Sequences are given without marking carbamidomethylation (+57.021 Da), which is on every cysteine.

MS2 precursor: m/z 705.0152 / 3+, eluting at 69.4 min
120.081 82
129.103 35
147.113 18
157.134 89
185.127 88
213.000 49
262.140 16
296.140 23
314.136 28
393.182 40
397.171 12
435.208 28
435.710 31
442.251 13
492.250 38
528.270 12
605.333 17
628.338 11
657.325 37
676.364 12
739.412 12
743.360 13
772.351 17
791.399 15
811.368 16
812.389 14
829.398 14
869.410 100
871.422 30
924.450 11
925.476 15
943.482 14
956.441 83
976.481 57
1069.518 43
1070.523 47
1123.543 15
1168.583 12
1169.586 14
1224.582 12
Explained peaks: 147.113 y1 +K | 262.140 y2 +D | 393.182 y3 +M | 492.250 y4 +V | 605.333 y5 +L | 676.364 y6 +A | 791.399 y7 +D | 976.481 y9 +GQ | 1123.543 y10 +F | 1224.582 y11 +T | 129.103 y1-H2O | 871.422 b8-H2O | 120.081 imm. F
Sequence: QALATFEQTFGQDALVMDK
Conf.: high, 99%
Mods: none
Monoisotopic mass: 2112.0198 Da
Cleavages seen: 10 of 18
Protein's organism: Brucella abortus
Neutral mass: 2112.024 Da
Order not fixed by the main ion series: Q1-Q8, G11-Q12

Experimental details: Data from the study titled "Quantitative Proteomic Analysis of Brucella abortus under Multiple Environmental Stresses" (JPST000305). Sample source (organism): Brucella abortus. The sample: strain: 104-M; material: cells. The digestion used trypsin. The measurements were made on Q Exactive.